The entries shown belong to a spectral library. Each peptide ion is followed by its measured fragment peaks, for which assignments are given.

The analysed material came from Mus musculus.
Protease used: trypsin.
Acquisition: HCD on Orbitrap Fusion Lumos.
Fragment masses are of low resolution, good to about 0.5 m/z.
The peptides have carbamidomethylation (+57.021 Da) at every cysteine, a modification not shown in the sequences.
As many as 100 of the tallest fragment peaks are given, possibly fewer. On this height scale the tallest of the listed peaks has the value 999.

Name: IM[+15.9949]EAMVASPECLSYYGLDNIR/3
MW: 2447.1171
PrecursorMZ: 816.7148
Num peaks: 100
120.17 161
130.29 146
136.15 305 Y immonium
147.14 99
159.10 186
185.32 116
199.32 116
201.23 164
213.25 136
227.39 139
235.16 128
242.12 98
243.24 163
244.22 104
253.17 105
258.18 99
261.20 142 b2
272.26 109
284.22 92
288.23 106 y2
296.19 112
298.37 110
299.44 114
314.21 115
316.60 94
326.26 109
331.13 93
343.20 122
348.17 145
359.17 120
361.15 124
365.27 92
387.32 180
390.27 127 b3
402.33 213 y3
426.25 116
428.16 98
461.21 157 b4
465.23 111
467.65 112
470.70 100
473.76 93
475.18 102
479.01 101
500.33 100
501.50 96
505.69 94
507.71 114
516.45 149
517.48 249 y4
524.30 159
527.35 150
534.11 97
538.79 126
546.28 118
551.00 93
566.47 92
569.24 119
573.38 94
592.08 107
602.21 115
613.18 139
616.14 170
620.22 154
630.01 393
631.08 100
634.26 139
641.52 125
643.11 110
644.70 116
649.13 120
654.09 93
671.03 95
675.02 105 b12 2+
687.53 999 y6 or y11 2+
691.09 138
691.94 222
693.61 127
698.74 231
702.41 112
709.58 134
712.04 97
716.49 168
718.39 106 b13 2+
721.15 144
722.23 148
725.04 114
726.17 113
735.40 108
743.61 159
746.08 101
762.16 125
762.98 139
767.31 95
786.95 99
798.29 109
799.25 146
850.28 132
1100.20 118
1101.13 137
P(correct): 0.99

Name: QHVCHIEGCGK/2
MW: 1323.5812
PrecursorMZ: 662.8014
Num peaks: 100
129.29 54
130.21 53
133.23 34
147.22 51 y1
150.89 32
186.29 64
204.47 77
220.34 40
221.53 52
246.14 35
248.26 78 b2-H2O
249.32 136 b2-NH3
250.28 33
251.67 33
256.62 55
266.21 91 b2
276.31 73
347.37 45
348.05 41
351.17 43
355.21 43
364.32 38 y3
365.47 75
366.48 31
369.46 48
375.33 34
385.15 46
386.95 40
387.99 56
390.81 33
397.40 50
402.10 56
405.57 44
416.63 54
421.28 121 y4
422.58 47
425.40 47
443.74 42
447.83 44
452.12 61
461.52 33
489.74 38
490.49 62
507.27 36 b4-H2O
509.10 45
510.30 66
515.44 34
516.24 65
517.15 61
520.31 65
527.70 36
528.87 43
532.31 55 y5-H2O
534.10 38
535.17 31
539.62 45
549.29 62
550.35 109 y5
557.57 62
558.28 33
566.62 43
567.41 50
574.59 46
575.70 43
581.23 32
588.94 40
590.87 48
598.62 142
599.50 217
603.41 31
607.90 34
608.96 40
614.19 51
616.11 80
617.27 34
618.06 89
619.39 80
620.58 38
623.18 71
626.73 35
629.54 68
630.99 85
632.81 41
635.63 31
640.80 41
642.16 64
642.86 133
644.45 271 b5-H2O
645.31 248
646.33 108
647.37 46
653.92 976 precursor-H2O 2+
654.76 999 precursor-NH3 2+
696.11 56
712.86 37
730.46 36
738.10 43
741.57 39
758.11 79
860.49 31
P(correct): 0.98

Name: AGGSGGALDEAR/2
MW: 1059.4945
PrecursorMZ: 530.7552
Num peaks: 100
110.30 126
129.30 747 b2
130.38 117
131.25 149
136.35 112
145.17 102
147.26 313
159.21 80
175.24 244 y1
184.21 82
186.26 244 b3
187.20 98
197.31 136
198.24 143
199.18 76
215.41 101
216.27 94
224.99 116
226.17 117
229.33 94
234.49 146
242.36 98
243.21 112
244.36 112
245.45 85
246.36 125 y2
254.28 80
255.52 84
260.45 366
262.20 180
266.23 86
272.33 556
273.35 105
284.21 197
285.40 99
286.39 124
302.37 81
312.52 161
333.55 87
338.20 85
349.39 115
355.28 103
356.33 111
357.43 169
359.49 74
365.04 87
367.11 85
369.41 99
375.27 229 y3
379.69 100
385.48 281
398.36 80
416.67 180
422.58 76
423.58 169
426.26 96
428.82 90
430.30 109
444.19 82
454.39 126
456.95 105
457.76 98
458.44 154
465.58 114
466.94 213
467.80 150
471.04 138
473.08 90
474.39 420
482.50 85
486.39 115
490.42 297 y4
491.65 137
496.01 93
503.62 200
513.56 749
522.42 999
598.49 114
599.83 129
601.24 90
603.47 369 y5
604.52 88 y5 iso1
634.35 75
661.45 93
669.05 86
669.83 149
674.29 228
675.46 86
686.27 128 b9
687.25 192
688.35 220
698.34 90
728.42 473
729.53 245
731.48 302 y7
732.50 90 y7 iso1
758.38 101
759.37 208
788.34 273
789.58 110
P(correct): 0.99